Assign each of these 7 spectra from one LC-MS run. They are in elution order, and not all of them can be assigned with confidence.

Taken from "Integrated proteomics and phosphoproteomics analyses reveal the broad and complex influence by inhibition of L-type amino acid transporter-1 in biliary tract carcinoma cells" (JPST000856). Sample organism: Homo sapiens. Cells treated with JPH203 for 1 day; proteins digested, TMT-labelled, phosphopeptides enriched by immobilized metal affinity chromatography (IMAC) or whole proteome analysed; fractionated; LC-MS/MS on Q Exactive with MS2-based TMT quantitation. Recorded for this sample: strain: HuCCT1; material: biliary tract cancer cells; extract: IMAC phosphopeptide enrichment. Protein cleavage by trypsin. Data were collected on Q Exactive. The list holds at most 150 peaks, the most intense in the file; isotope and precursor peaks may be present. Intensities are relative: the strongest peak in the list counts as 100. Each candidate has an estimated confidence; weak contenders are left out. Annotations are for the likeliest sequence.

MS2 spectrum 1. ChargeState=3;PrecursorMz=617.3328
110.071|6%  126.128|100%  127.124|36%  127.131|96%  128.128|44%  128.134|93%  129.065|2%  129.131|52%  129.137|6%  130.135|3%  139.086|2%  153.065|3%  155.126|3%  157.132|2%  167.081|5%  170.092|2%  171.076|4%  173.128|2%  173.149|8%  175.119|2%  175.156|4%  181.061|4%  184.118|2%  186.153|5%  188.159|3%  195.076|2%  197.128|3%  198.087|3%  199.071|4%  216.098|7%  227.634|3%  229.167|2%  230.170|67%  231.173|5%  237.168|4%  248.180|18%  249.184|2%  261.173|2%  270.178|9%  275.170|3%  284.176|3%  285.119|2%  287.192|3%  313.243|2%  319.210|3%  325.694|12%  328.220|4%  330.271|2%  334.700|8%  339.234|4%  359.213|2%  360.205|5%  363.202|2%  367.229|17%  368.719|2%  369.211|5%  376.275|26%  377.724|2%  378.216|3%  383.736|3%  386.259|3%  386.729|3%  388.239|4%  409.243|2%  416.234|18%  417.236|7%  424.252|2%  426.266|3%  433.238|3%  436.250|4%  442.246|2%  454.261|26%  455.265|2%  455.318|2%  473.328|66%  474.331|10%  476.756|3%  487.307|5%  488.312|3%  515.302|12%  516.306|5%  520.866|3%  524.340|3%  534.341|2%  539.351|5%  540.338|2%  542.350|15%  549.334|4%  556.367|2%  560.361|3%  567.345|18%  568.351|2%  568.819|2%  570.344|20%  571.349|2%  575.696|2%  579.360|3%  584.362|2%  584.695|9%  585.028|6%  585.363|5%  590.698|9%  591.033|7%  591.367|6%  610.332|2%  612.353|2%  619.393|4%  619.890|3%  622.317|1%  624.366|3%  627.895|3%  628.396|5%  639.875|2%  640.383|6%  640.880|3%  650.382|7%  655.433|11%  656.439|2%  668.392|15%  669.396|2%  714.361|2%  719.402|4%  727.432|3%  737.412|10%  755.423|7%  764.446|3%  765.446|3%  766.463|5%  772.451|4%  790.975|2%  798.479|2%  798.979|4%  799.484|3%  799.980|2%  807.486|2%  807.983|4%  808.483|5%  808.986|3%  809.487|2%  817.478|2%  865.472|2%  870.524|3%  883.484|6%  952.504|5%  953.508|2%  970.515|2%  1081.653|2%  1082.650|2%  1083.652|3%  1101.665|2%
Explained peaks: no assignments
First choice: no peptide assigned
Neutral mass: 1848.977 Da

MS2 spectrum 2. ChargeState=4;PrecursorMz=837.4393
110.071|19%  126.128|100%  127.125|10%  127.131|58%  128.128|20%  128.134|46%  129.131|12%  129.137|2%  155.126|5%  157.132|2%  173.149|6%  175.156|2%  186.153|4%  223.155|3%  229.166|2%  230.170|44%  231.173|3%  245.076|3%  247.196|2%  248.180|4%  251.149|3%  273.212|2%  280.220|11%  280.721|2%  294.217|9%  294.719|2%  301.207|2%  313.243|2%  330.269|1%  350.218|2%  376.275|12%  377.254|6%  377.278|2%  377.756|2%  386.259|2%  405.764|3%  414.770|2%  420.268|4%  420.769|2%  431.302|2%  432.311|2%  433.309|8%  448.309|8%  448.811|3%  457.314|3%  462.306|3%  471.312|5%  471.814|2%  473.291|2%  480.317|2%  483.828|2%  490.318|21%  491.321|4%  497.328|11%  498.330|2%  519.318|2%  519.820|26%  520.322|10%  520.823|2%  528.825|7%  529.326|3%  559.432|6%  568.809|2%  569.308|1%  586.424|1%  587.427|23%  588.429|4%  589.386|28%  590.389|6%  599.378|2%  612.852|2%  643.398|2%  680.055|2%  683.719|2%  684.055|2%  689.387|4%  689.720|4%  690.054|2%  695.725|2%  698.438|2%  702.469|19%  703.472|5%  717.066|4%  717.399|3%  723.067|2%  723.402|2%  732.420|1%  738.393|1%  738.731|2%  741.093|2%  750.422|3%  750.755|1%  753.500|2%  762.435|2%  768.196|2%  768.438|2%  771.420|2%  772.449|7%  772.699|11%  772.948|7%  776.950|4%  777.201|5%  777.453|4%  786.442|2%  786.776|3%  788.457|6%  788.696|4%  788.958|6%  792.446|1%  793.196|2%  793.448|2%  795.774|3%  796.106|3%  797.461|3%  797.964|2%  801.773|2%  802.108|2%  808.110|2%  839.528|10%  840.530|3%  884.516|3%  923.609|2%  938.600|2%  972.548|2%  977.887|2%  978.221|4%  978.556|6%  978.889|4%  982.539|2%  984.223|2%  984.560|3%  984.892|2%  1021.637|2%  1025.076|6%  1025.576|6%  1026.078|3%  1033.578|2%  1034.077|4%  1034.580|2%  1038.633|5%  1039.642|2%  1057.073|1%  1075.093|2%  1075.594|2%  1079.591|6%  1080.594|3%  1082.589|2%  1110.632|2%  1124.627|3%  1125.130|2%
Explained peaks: 110.071 (imm. H), 126.128 (reporter), 127.125 (reporter), 127.131 (reporter), 128.128 (reporter), 128.134 (reporter), 129.131 (reporter), 129.137 (reporter), 230.170 (cleaved tag), 231.173 (cleaved tag 13C), 294.217 (b1^2), 294.719 (b1^2 13C), 350.218 (VHL internal), 376.275 (y1), 377.254 (b3-98^2), 377.278 (y1 13C), 377.756 (b3-98^2 13C), 405.764 (b4-98^2), 420.268 (y5^2), 420.769 (y5^2 13C), 462.306 (b5-98^2), 473.291 (y2-17), 490.318 (y2), 491.321 (y2 13C), 559.432 (a1), 587.427 (b1), 588.429 (b1 13C), 589.386 (y3), 590.389 (y3 13C), 702.469 (y4), 703.472 (y4 13C), 753.500 (b3-98), 839.528 (y5), 840.530 (y5 13C), 923.609 (b5-98), 938.600 (y6), 1021.637 (y7-64), 1057.073 (y15-98^2)
First choice: [TMT6plex]-K[TMT6plex]PS[Phospho]GLNGEASK[TMT6plex]S[Phospho]QEM[Oxidation]VHLVNK[TMT6plex] picked at isotope +1
Probability: 0.40
Competing matches: [TMT6plex]-K[TMT6plex]PS[Phospho]GLNGEAS[Phospho]K[TMT6plex]SQEM[Oxidation]VHLVNK[TMT6plex] picked at isotope +1 (0.40); [TMT6plex]-K[TMT6plex]PSGLN[Deamidated]GEAS[Phospho]K[TMT6plex]S[Phospho]QEM[Oxidation]VHLVNK[TMT6plex] (0.20)
Protein match: CD44 antigen (CD44, P16070); Position in protein: 695-715; Neutral mass: 3345.728 Da (M+1 peak)

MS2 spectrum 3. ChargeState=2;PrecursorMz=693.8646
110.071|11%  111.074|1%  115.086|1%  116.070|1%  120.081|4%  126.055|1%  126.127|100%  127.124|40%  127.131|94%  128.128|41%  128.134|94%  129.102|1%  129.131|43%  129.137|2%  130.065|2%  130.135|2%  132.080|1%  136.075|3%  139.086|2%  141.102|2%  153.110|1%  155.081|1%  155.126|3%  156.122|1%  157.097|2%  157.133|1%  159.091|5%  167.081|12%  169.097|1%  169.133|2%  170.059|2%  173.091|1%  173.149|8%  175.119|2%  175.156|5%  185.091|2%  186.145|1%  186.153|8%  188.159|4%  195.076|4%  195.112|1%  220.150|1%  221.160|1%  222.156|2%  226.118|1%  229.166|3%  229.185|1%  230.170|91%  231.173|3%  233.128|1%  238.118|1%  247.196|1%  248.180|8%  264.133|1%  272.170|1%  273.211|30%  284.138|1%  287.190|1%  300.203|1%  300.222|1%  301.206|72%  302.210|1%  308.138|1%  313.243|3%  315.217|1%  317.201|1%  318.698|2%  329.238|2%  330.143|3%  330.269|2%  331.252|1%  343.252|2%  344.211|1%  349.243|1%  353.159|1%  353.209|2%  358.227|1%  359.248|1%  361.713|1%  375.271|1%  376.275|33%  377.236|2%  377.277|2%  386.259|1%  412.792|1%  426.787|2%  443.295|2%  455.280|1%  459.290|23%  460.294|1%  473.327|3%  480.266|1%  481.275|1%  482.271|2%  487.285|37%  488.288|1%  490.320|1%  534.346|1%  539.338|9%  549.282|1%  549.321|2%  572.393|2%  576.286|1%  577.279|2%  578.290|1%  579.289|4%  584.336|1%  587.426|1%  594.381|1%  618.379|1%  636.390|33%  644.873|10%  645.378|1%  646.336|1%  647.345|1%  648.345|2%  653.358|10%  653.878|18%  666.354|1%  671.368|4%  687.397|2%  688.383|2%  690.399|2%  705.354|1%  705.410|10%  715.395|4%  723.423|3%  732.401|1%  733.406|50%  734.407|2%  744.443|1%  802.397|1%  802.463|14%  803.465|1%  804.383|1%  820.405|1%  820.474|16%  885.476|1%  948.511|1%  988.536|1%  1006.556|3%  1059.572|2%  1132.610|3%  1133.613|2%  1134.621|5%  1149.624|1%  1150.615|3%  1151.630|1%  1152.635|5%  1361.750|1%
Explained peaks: 126.127 (reporter), 127.124 (reporter), 127.131 (reporter), 128.128 (reporter), 128.134 (reporter), 129.131 (reporter), 129.137 (reporter), 130.135 (reporter), 136.075 (imm. Y), 159.091 (imm. W), 230.170 (cleaved tag), 231.173 (cleaved tag 13C), 273.211 (a1), 284.138 (WP internal), 301.206 (b1), 302.210 (b1 13C), 353.209 (y4-98^2), 359.248 (y1-17), 376.275 (y1), 377.277 (y1 13C), 459.290 (a2), 460.294 (a2 13C), 487.285 (b2), 488.288 (b2 13C), 539.338 (y2), 584.336 (b3), 618.379 (y3-18), 636.390 (y3), 644.873 (parent-98^2), 645.378 (parent-98^2 13C), 653.358 (b4-98), 705.410 (y4-98), 802.463 (y5-98), 803.465 (y5-98 13C), 988.536 (y6-98)
First choice: [TMT6plex]-AWPS[Phospho]PYK[TMT6plex]
Probability: 0.99
Error: -0.3 ppm; Intensity explained: 72%; Protein match: Retinoic acid-induced protein 3 (GPRC5A, Q8NFJ5); Position in protein: 342-348; Neutral mass: 1385.715 Da

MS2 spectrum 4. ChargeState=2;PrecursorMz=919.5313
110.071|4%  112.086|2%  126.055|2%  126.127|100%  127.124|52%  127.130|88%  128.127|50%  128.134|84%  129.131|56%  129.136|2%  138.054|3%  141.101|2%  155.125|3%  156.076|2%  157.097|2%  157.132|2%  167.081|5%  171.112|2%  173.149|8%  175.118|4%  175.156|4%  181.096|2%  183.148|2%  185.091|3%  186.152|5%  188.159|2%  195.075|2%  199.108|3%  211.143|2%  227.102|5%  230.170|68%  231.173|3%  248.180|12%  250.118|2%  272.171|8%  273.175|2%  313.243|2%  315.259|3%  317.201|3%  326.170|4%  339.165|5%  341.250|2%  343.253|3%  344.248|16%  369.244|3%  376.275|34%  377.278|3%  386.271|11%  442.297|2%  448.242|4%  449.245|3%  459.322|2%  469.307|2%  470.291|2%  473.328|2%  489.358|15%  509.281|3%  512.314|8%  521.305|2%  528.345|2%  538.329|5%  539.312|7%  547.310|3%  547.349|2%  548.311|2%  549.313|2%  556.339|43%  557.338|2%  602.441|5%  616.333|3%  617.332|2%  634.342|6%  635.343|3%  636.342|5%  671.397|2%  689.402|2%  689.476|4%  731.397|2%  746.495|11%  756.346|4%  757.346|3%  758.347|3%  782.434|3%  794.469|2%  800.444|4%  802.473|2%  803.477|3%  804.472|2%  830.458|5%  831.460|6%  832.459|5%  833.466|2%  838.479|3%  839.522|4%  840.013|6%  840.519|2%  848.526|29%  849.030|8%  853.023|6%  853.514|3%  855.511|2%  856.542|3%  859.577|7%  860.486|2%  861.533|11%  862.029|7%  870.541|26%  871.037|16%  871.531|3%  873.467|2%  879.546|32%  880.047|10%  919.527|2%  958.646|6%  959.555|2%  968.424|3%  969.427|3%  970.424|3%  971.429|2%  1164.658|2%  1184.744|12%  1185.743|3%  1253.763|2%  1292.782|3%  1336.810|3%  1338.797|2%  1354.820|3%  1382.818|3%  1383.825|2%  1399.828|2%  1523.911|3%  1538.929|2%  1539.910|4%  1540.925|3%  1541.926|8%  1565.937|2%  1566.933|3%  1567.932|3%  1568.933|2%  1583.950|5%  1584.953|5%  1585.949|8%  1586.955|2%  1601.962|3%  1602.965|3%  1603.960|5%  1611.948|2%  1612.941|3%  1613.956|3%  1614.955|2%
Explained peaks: 112.086 (imm. R-17), 126.127 (reporter), 127.124 (reporter), 127.130 (reporter), 128.127 (reporter), 128.134 (reporter), 129.131 (reporter), 129.136 (reporter), 230.170 (cleaved tag), 231.173 (cleaved tag 13C), 326.170 (PQ[Deamidated]V internal), 376.275 (y1), 377.278 (y1 13C), 386.271 (b1), 459.322 (a2), 469.307 (b2-18), 470.291 (b2-17), 489.358 (y2), 556.339 (b3-98), 557.338 (b3-98 13C), 602.441 (y3), 689.476 (y4), 746.495 (y5), 782.434 (b5-98), 859.577 (y6), 870.541 (parent-98^2), 871.037 (parent-98^2 13C), 871.531 (parent-98^2 13C2), 919.527 (parent^2), 958.646 (y7), 1184.744 (y9), 1185.743 (y9 13C), 1253.763 (y10-98), 1354.820 (y11-98)
First choice: [TMT6plex]-RTS[Phospho]PQ[Deamidated]VLGSILK[TMT6plex]
Probability: 0.90
Error: +0.0 ppm; Intensity explained: 60%; Protein match: FMR1-interacting protein NUFIP2 (NUFIP2, Q7Z417); Position in protein: 570-581; Neutral mass: 1837.048 Da

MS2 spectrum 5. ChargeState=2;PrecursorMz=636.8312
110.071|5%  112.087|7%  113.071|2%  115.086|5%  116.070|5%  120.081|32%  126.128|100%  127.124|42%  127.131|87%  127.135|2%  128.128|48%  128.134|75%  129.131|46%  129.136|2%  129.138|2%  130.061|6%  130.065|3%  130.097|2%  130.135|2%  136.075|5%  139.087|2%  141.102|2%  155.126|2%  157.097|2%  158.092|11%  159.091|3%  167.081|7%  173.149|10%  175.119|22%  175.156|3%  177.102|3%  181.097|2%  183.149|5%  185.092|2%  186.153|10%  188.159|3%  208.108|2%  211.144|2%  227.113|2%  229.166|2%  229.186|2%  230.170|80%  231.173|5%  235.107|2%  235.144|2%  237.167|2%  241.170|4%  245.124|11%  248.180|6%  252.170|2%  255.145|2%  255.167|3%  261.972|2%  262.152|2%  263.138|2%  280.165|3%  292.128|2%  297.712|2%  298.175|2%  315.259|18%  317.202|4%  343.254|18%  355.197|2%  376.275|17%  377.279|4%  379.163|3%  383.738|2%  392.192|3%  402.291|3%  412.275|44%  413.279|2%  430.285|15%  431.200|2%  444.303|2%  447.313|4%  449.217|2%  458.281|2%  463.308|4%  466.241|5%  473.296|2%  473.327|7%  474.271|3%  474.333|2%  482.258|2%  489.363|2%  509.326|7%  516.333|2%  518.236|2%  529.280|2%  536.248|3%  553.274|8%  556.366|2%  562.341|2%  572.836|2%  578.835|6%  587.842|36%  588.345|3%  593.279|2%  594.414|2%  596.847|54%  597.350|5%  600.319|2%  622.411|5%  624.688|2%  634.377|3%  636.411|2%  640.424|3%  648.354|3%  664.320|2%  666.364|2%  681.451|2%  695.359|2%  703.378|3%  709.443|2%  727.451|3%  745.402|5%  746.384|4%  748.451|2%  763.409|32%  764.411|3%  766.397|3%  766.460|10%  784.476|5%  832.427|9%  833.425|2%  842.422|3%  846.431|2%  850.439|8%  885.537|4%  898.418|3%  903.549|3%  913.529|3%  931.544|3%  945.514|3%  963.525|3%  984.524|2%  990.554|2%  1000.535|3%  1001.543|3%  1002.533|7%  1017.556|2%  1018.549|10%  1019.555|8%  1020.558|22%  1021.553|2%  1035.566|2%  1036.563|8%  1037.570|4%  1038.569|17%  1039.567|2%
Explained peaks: 112.087 (imm. R-17), 120.081 (imm. F), 126.128 (reporter), 127.124 (reporter), 127.131 (reporter), 127.135 (reporter), 128.128 (reporter), 128.134 (reporter), 129.131 (reporter), 129.136 (reporter), 129.138 (reporter), 130.135 (reporter), 158.092 (y1-17), 175.119 (y1), 230.170 (cleaved tag), 231.173 (cleaved tag 13C), 245.124 (y2-17), 262.152 (y2), 280.165 (PLS-18 internal), 292.128 (SGF internal), 298.175 (PLS internal), 315.259 (a1), 343.254 (b1), 355.197 (PLSG internal), 379.163 (SGFS internal), 392.192 (y3-17), 412.275 (b2-98), 413.279 (b2-98 13C), 449.217 (y4-17), 466.241 (y4), 482.258 (a2), 509.326 (b3-98), 536.248 (y5-17), 553.274 (y5), 587.842 (parent-98^2), 588.345 (parent-98^2 13C), 622.411 (b4-98), 709.443 (b5-98), 745.402 (y7-18), 746.384 (y7-17), 763.409 (y7), 764.411 (y7 13C), 766.460 (b6-98), 832.427 (y8-98), 833.425 (y8-98 13C), 846.431 (b6-18), 913.529 (b7-98)
First choice: [TMT6plex]-LS[Phospho]PLSGFSR
Probability: 0.99
Error: +0.0 ppm; Intensity explained: 65%; Protein match: Cingulin (CGN, Q9P2M7); Position in protein: 257-265; Neutral mass: 1271.648 Da

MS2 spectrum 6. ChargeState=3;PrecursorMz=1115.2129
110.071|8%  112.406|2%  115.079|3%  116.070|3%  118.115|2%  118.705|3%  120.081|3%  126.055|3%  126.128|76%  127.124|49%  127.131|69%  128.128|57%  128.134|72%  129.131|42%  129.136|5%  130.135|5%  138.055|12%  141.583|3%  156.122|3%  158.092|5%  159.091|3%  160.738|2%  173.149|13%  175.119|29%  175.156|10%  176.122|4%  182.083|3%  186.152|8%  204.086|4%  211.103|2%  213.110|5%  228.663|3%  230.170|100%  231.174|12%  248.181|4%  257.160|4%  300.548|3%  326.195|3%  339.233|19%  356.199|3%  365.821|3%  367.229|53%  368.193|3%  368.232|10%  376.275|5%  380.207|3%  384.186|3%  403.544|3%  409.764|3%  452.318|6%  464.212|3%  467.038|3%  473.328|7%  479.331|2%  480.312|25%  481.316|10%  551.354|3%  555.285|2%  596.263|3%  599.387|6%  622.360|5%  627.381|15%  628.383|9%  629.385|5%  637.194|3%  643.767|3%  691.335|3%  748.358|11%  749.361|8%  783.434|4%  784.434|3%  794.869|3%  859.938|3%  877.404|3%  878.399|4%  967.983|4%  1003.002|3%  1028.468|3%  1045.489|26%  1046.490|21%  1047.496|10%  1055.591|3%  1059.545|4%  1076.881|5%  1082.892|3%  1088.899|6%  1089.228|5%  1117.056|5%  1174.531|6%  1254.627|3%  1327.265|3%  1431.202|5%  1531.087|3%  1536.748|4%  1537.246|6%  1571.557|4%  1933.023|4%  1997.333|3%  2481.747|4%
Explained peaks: 110.071 (imm. H), 120.081 (imm. F), 126.128 (reporter), 127.124 (reporter), 127.131 (reporter), 128.128 (reporter), 128.134 (reporter), 129.131 (reporter), 129.136 (reporter), 130.135 (reporter), 158.092 (y1-17), 159.091 (imm. W), 175.119 (y1), 176.122 (y1 13C), 230.170 (cleaved tag), 231.174 (cleaved tag 13C), 339.233 (a1), 367.229 (b1), 368.232 (b1 13C), 452.318 (a2), 464.212 (y4), 480.312 (b2), 481.316 (b2 13C), 599.387 (a3), 627.381 (b3), 628.383 (b3 13C), 629.385 (b3 13C2), 691.335 (y7), 748.358 (y8), 749.361 (y8 13C), 783.434 (b5-98), 784.434 (b5-98 13C), 877.404 (y9), 1028.468 (y11-17), 1045.489 (y11), 1046.490 (y11 13C), 1047.496 (y11 13C2), 1174.531 (y12), 1431.202 (b23-17^2)
First choice: [TMT6plex]-HLFSS[Phospho]TENLAAGSWK[TMT6plex]EPAEGGGLSSDR picked at isotope +2
Probability: 0.30
Competing matches: [TMT6plex]-HLFS[Phospho]STENLAAGSWK[TMT6plex]EPAEGGGLSSDR picked at isotope +2 (0.20); [TMT6plex]-HLFSST[Phospho]ENLAAGSWK[TMT6plex]EPAEGGGLSSDR picked at isotope +2 (0.20); [TMT6plex]-HLFSSTENLAAGS[Phospho]WK[TMT6plex]EPAEGGGLSSDR picked at isotope +2 (0.15)
Protein match: Rab11 family-interacting protein 1 (RAB11FIP1, Q6WKZ4); Position in protein: 353-379; Neutral mass: 3342.617 Da (M+2 peak)

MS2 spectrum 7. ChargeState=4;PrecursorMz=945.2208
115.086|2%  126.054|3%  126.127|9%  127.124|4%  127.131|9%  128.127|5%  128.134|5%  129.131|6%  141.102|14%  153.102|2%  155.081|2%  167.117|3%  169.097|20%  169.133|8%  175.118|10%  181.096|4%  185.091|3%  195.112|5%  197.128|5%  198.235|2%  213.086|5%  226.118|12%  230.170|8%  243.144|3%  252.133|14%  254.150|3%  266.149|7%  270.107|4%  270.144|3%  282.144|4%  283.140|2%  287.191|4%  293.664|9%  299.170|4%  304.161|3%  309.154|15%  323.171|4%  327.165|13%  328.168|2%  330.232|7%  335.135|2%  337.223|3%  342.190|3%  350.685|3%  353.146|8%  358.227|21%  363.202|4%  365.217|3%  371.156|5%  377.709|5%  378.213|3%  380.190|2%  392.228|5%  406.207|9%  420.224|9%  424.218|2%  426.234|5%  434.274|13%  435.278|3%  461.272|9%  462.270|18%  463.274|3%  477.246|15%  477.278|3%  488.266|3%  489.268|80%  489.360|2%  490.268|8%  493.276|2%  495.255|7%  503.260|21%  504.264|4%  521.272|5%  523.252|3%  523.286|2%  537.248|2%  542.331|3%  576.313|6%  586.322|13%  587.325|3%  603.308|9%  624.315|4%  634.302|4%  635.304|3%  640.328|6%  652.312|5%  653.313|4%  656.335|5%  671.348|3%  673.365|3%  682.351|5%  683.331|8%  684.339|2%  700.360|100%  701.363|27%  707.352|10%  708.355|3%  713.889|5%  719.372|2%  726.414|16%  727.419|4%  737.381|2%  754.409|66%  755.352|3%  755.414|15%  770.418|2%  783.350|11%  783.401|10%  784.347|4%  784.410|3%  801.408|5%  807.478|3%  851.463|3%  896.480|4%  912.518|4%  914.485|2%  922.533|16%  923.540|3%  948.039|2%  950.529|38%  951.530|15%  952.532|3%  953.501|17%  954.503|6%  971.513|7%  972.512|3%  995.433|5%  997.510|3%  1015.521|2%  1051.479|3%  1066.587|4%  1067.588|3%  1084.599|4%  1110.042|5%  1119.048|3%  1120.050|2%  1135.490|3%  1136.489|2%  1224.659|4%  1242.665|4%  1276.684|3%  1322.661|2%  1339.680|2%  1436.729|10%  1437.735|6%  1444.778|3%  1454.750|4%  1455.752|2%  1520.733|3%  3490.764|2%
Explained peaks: 126.127 (reporter), 127.124 (reporter), 127.131 (reporter), 128.127 (reporter), 128.134 (reporter), 129.131 (reporter), 141.102 (PA-28 internal), 155.081 (PG internal), 167.117 (PP-28 internal), 169.097 (PA internal), 169.133 (PV-28 internal), 175.118 (y1), 185.091 (PD-28 internal), 195.112 (PP internal), 197.128 (PV internal), 213.086 (PD internal), 226.118 (PAG internal), 230.170 (cleaved tag), 252.133 (PPG internal), 266.149 (PPA internal), 270.107 (PDG internal), 270.144 (TPA internal), 287.191 (b1), 304.161 (y2), 323.171 (APPG internal), 327.165 (PAGT internal), 328.168 (PAGT internal 13C), 330.232 (a2), 350.685 (y6^2), 358.227 (b2), 363.202 (PPAP internal), 365.217 (PAPV internal), 371.156 (PDGT internal), 420.224 (PAPPG internal), 424.218 (PAGTP internal), 461.272 (a3), 462.270 (PPAPV internal), 463.274 (PPAPV internal 13C), 489.268 (b3), 490.268 (b3 13C), 495.255 (PAGTPA internal), 521.272 (PPGPAT internal), 523.286 (PVPAGT internal), 586.322 (b4), 587.325 (b4 13C), 603.308 (y5), 682.351 (y6-18), 683.331 (y6-17), 684.339 (y6-17 13C), 700.360 (y6), 701.363 (y6 13C), 726.414 (a6), 727.419 (a6 13C), 754.409 (b6), 755.414 (b6 13C), 783.401 (y7-98), 784.410 (y7-98 13C), 851.463 (b7), 896.480 (y8-98), 922.533 (a8), 923.540 (a8 13C), 950.529 (b8), 951.530 (b8 13C), 952.532 (b8 13C2), 953.501 (y9-98), 954.503 (y9-98 13C), 1051.479 (y9), 1066.587 (y10-98), 1067.588 (y10-98 13C), 1224.659 (y12-98), 1276.684 (b12), 1339.680 (y13-98), 1436.729 (y14-98), 1437.735 (y14-98 13C), 1444.778 (b14)
First choice: [TMT6plex]-GAMPPAPVPAGTPAPPGPATMM[Oxidation]PDGTLGLT[Phospho]PPTTER picked at isotope +1
Probability: 0.35
Competing matches: [TMT6plex]-GAMPPAPVPAGTPAPPGPAT[Phospho]MM[Oxidation]PDGTLGLTPPTTER picked at isotope +1 (0.20); [TMT6plex]-GAMPPAPVPAGTPAPPGPATMM[Oxidation]PDGT[Phospho]LGLTPPTTER picked at isotope +1 (0.20); [TMT6plex]-GAMPPAPVPAGTPAPPGPAT[Phospho]M[Oxidation]MPDGTLGLTPPTTER picked at isotope +1 (0.15)
Protein match: Non-POU domain-containing octamer-binding protein (NONO, Q15233); Position in protein: 399-434; Neutral mass: 3776.854 Da (M+1 peak)